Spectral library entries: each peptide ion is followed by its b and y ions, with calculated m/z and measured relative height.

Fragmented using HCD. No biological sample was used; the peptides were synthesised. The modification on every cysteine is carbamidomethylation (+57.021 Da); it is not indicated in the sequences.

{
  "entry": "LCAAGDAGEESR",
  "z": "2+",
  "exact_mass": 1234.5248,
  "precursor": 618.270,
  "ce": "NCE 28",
  "mass_to_charge": [175.119, 274.122, 345.159, 391.194, 416.196, 561.728, 577.258, 648.295, 763.322, 820.343, 891.380, 962.417, 1122.448],
  "relInt": [5, 54, 31, 5, 10, 28, 13, 18, 11, 53, 55, 100, 7],
  "annotation": ["y_1", "b_2", "b_3", "y_3", "b_4", "y_11++", "y_5", "y_6", "y_7", "y_8", "y_9", "y_10", "y_11"]
}

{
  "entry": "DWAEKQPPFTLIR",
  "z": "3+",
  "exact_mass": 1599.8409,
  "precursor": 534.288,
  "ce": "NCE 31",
  "mass_to_charge": [175.119, 201.147, 251.671, 288.203, 302.114, 325.205, 373.151, 373.732, 379.677, 401.287, 422.258, 428.203, 476.730, 502.335, 550.335, 600.788, 614.856, 630.288, 649.403, 650.375, 743.414, 746.456, 758.347, 843.509, 855.400, 971.567, 1099.662],
  "relInt": [10, 1, 1, 7, 44, 1, 9, 14, 2, 11, 71, 4, 2, 40, 10, 1, 5, 5, 30, 32, 1, 58, 33, 100, 3, 14, 1],
  "annotation": ["y_1", "y_3++", "y_4++", "y_2", "b_2", "y_5++", "b_3", "y_6++", "b_6++", "y_3", "y_7++", "b_7++", "b_8++", "y_4", "y_9++", "b_10++", "y_10++", "b_5", "y_5", "y_11++", "y_12++", "y_6", "b_6", "y_7", "b_7", "y_8", "y_9"]
}

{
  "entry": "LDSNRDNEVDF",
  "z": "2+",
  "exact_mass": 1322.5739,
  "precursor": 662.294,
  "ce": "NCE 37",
  "mass_to_charge": [166.086, 229.118, 281.113, 408.186, 472.707, 586.294, 701.321, 815.364, 894.395, 944.407, 1008.438, 1043.475, 1095.470, 1158.502, 1210.497],
  "relInt": [60, 21, 37, 1, 3, 5, 12, 28, 1, 100, 1, 10, 9, 17, 6],
  "annotation": ["y_1", "b_2", "y_2", "b_7++", "b_8++", "b_5", "b_6", "b_7", "y_7", "b_8", "y_8", "b_9", "y_9", "b_10", "y_10"]
}

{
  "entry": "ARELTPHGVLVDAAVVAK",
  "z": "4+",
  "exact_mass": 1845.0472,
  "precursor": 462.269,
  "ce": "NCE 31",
  "mass_to_charge": [147.113, 159.113, 208.647, 218.150, 244.166, 279.684, 317.218, 334.690, 403.219, 416.287, 431.730, 470.272, 481.264, 487.324, 537.806, 558.361, 571.320, 587.341, 644.854, 673.388, 680.373, 715.891, 805.432, 862.453, 961.521],
  "relInt": [24, 1, 4, 32, 7, 1, 32, 1, 21, 34, 92, 1, 100, 24, 74, 11, 14, 10, 60, 18, 15, 3, 7, 3, 2],
  "annotation": ["y_1", "y_3++", "y_4++", "y_2", "y_5++", "y_6++", "y_3", "b_6++", "b_7++", "y_4", "b_8++", "b_4", "b_9++", "y_5", "b_10++", "y_6", "b_5", "b_11++", "b_12++", "y_7", "b_13++", "b_14++", "b_7", "b_8", "b_9"]
}

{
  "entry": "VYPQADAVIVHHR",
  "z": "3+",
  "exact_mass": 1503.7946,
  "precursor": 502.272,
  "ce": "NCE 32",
  "mass_to_charge": [175.119, 225.122, 263.139, 274.656, 312.178, 331.198, 380.732, 416.251, 449.237, 473.764, 509.283, 548.305, 573.312, 621.839, 661.389, 703.370, 760.458, 831.495, 946.522, 1017.559, 1145.617],
  "relInt": [20, 12, 21, 9, 24, 9, 4, 9, 48, 5, 33, 52, 24, 100, 46, 4, 17, 20, 20, 48, 5],
  "annotation": ["y_1", "y_3++", "b_2", "y_4++", "y_2", "y_5++", "y_6++", "y_7++", "y_3", "y_8++", "y_9++", "y_4", "y_10++", "y_11++", "y_5", "y_12++", "y_6", "y_7", "y_8", "y_9", "y_10"]
}

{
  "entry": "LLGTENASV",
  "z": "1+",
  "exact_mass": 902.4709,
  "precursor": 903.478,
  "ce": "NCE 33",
  "mass_to_charge": [118.086, 205.118, 227.175, 276.155, 284.197, 385.245, 390.198, 514.287, 519.241, 628.330, 677.310, 699.367, 786.399, 790.394],
  "relInt": [4, 36, 100, 10, 48, 32, 13, 29, 8, 23, 4, 45, 7, 4],
  "annotation": ["y_1", "y_2", "b_2", "y_3", "b_3", "b_4", "y_4", "b_5", "y_5", "b_6", "y_7", "b_7", "b_8", "y_8"]
}

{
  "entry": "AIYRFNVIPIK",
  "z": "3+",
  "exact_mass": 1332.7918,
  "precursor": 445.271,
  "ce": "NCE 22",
  "mass_to_charge": [147.113, 179.128, 185.128, 235.670, 252.650, 260.197, 285.205, 326.184, 348.192, 357.250, 383.206, 415.760, 432.740, 470.334, 489.282, 493.811, 504.293, 537.808, 569.402, 575.343, 631.885, 651.361, 683.445, 765.404, 830.513, 864.473, 977.557],
  "relInt": [2, 1, 7, 1, 1, 1, 1, 1, 1, 11, 1, 1, 1, 2, 1, 2, 1, 1, 1, 100, 6, 1, 1, 1, 1, 3, 1],
  "annotation": ["y_1", "y_3++", "b_2", "y_4++", "b_4++", "y_2", "y_5++", "b_5++", "b_3", "y_3", "b_6++", "y_7++", "b_7++", "y_4", "b_8++", "y_8++", "b_4", "b_9++", "y_5", "y_9++", "y_10++", "b_5", "y_6", "b_6", "y_7", "b_7", "b_8"]
}

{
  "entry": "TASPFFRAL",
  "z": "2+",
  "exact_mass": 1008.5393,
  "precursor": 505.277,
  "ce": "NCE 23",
  "mass_to_charge": [132.102, 173.092, 260.124, 327.192, 375.719, 419.235, 439.730, 506.309, 653.377, 750.430, 837.462],
  "relInt": [7, 50, 32, 5, 95, 100, 3, 12, 16, 100, 67],
  "annotation": ["y_1", "b_2", "b_3", "y_5++", "y_6++", "y_7++", "b_8++", "y_4", "y_5", "y_6", "y_7"]
}